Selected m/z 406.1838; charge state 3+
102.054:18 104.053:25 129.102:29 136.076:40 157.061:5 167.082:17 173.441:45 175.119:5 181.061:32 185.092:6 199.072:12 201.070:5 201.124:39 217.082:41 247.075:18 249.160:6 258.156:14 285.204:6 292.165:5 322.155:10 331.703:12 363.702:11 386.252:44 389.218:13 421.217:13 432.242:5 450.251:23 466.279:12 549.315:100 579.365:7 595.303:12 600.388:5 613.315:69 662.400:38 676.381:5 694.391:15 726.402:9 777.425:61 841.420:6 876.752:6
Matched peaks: 322.155: y2, 450.251: y3, 613.315: y4, 726.402: y5, 363.702: y5(2+), 841.420: y6, 421.217: y6(2+), 258.156: y2-CH4SO, 386.252: y3-CH4SO, 432.242: y3-H2O, 549.315: y4-CH4SO, 595.303: y4-H2O, 662.400: y5-CH4SO, 331.703: y5-CH4SO(2+), 777.425: y6-CH4SO, 389.218: y6-CH4SO(2+), 217.082: a2, 102.054: imm E, 104.053: imm M, 136.076: imm Y
Best candidate: DEMDLYKRM[+15.9949] - 0.98
Precursor mass error: +2.6 ppm
Backbone bonds with an ion: 5 of 8
Protein: Rab11 family-interacting protein 4 (RAB11FIP4, Q86YS3)
Observed mass: 1215.530 Da
Order taken from the database: D1-M3, R8-M9

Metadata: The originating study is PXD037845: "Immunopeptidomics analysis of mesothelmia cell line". Organism of origin: Homo sapiens. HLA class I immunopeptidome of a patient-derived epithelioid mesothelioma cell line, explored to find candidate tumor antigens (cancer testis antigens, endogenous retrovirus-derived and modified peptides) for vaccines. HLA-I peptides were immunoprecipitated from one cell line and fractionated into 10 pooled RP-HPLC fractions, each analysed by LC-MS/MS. Digestion enzyme: none used. Acquired on Orbitrap Fusion.